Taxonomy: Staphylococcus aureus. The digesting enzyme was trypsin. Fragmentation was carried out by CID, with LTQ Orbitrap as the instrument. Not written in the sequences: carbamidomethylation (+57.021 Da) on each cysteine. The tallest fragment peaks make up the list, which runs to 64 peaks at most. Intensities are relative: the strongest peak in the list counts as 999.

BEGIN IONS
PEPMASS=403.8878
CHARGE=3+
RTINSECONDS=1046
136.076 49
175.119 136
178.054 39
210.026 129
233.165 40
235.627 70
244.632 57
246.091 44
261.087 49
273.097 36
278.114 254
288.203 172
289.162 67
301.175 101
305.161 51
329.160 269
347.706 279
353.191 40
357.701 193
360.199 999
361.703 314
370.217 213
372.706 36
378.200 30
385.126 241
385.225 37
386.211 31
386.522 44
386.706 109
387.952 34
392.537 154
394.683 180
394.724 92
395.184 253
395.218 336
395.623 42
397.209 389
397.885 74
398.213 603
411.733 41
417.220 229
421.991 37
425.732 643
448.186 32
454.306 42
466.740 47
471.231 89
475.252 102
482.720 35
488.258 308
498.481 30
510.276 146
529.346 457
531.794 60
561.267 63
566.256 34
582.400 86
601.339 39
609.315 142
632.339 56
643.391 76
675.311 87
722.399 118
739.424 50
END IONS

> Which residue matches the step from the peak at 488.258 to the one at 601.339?
Taking the difference yields 113.081, in agreement with leucine or isoleucine (L/I), residue mass 113.084.

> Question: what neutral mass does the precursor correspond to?
Take the m/z, subtract 1.00728, multiply what remains by 3, and you get 1208.642 Da.

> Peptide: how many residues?
The peptide is 10 residues long.

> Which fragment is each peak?
y1 at 175.119 | a2 at 233.165 | y4^2+ at 244.632 | y5^2+ at 301.175 | b5^2+ at 305.161 | b6-17^2+ at 353.191 | y3 at 360.199 | b6^2+ at 361.703 | prec-18^3+ at 397.885 | b7-17^2+ at 417.220 | b7^2+ at 425.732 | y8-17^2+ at 466.740 | y4-17 at 471.231 | y8^2+ at 475.252 | y4 at 488.258 | y9^2+ at 531.794 | y5 at 601.339 | b5 at 609.315 | b6 at 722.399

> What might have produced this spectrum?
FLHPNLQGQR 0.99